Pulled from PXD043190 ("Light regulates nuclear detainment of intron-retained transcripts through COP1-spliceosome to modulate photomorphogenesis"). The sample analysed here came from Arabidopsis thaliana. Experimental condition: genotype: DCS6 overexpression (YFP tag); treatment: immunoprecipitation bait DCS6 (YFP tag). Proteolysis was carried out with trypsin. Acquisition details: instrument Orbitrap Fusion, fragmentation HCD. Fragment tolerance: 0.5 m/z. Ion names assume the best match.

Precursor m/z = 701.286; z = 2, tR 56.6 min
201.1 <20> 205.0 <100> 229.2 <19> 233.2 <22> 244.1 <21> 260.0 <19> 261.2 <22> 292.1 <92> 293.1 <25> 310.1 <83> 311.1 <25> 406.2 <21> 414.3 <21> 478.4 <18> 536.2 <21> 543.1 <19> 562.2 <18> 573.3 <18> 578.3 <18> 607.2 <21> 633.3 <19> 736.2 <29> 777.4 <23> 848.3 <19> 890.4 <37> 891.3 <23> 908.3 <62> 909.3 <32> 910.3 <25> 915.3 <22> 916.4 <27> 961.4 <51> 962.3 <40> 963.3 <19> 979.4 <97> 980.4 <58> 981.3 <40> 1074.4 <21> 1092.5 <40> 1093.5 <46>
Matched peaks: y3 = 310.1, b3 = 260.0, b6 = 607.2, b7 = 736.2, b9 = 908.3, b10 = 979.4, b11 = 1092.5, y3-H2O = 292.1, y4-NH3 = 406.2, y8-H2O = 777.4, b10-H2O = 961.4, b11-H2O = 1074.4, b9 iso1 = 909.3, b10-H2O iso1 = 962.3, b10 iso1 = 980.4
Candidate peptides:
#1 AMGAM(ox)EEGDAIFGS	85%
#2 AM(ox)GAMEEGDAIFGS	15%
Mods: oxidation on M5
Formula: C57H88N14O23S2
Calculated monoisotopic mass: 1400.5588 Da
Share of listed intensity explained: 51%
Bonds covered: 6 of 13
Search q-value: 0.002
Specificity: one end was not made by the enzyme